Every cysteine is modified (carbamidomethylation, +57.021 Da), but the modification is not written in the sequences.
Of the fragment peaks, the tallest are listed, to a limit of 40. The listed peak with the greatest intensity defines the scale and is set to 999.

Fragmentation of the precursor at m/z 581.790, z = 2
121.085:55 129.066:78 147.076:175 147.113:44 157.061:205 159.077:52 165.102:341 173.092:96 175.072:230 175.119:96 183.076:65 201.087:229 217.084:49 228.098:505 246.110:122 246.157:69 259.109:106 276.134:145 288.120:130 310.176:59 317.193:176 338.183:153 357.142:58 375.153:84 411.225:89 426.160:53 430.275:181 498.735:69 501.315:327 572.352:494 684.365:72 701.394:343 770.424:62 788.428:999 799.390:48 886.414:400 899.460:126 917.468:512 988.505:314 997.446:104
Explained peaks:
y1 +R 175.119
y2 +A 246.157
y3 +A 317.193
y4 +L 430.275
y5 +A 501.315
y6 +A 572.352
y7 +E 701.394
y8 +S 788.428
y9 +E 917.468
y10 +A 988.505
b2 +SS 175.072
b3 +A 246.110
b4 +E 375.153
y7-NH3 684.365
y8-H2O 770.424
y9-H2O 899.460
b2-H2O 157.061
b3-H2O 228.098
b4-H2O 357.142
a2 147.076
int(SA) 159.077
int(AE-CO) 173.092
int(AE-H2O) 183.076
int(AE) 201.087
int(ES) 217.084
int(SAE) 288.120
ID: SSAESEAALAAR (near certain, 99%)
Modified residues: none
Formula: C46H79N15O20
Intensity explained: 77%
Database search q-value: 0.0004
Organism: Hypsibius exemplaris
Neutral mass: 1161.565 Da

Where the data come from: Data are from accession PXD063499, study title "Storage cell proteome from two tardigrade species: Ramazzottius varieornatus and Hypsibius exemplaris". The study covers Ramazzottius varieornatus and Hypsibius exemplaris. Experimental condition: material: storage cells; treatment: starved 48 h. Digest: trypsin. Instrument: Orbitrap Exploris 480; fragmentation: HCD.